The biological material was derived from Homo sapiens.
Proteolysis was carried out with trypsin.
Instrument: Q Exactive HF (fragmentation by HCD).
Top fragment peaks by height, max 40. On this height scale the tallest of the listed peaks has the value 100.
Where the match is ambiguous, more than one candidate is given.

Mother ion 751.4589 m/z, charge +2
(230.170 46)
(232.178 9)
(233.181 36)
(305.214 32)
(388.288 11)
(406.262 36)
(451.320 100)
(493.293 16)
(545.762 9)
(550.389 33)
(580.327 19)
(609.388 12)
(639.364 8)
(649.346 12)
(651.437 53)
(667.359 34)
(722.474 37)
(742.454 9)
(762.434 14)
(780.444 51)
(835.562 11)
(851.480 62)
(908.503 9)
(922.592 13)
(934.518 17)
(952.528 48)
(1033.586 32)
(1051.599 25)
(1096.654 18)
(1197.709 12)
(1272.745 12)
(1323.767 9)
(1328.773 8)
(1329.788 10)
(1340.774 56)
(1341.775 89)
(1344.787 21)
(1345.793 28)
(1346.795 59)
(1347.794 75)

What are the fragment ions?
451.32 = y1+, 550.39 = y2+, 651.44 = y3+, 722.47 = y4+, 835.56 = y5+, 922.59 = y6+, 1096.65 = y8+, 406.26 = b1+, 493.29 = b2+, 580.33 = b3+, 667.36 = b4+, 780.44 = b5+, 851.48 = b6+, 952.53 = b7+, 1051.60 = b8+, 649.35 = b4-H2O+, 762.43 = b5-H2O+, 934.52 = b7-H2O+, 1033.59 = b8-H2O+, 639.36 = a4+, 742.45 = precursor-H2O++, 305.21 = intact tag

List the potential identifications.
(+304.21)-TSSSLATVK(+304.21)
Probability: 99%
Other candidates: -